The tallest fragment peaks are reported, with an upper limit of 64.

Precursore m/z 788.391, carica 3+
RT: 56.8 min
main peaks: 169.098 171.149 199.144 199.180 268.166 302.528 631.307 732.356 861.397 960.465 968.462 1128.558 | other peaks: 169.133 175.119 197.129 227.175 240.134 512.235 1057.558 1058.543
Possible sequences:
* VVEEPVADEPVAPAVETPEETR: 90%
Chemical formula: C102H163N25O39 | Intensity explained: 82% | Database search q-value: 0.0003 | Observed mass: 2362.151 Da
Assignments:
mz,ion
169.10,internal AP
1128.56,y10
861.40,y7
732.36,y6
199.14,b2
631.31,y5
268.17,internal PVA
171.15,a2
960.47,y8
968.46,b9
169.13,internal PV-CO
197.13,internal PV
512.24,internal PVADE
175.12,y1
240.13,internal APA

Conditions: Species: Microbacterium sp. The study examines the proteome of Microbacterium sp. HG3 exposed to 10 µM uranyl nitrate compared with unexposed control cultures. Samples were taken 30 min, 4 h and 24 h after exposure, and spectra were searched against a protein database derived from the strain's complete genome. Experimental condition: strain: HG3. Peptides were produced with trypsin as the protease. Acquired on Q Exactive HF.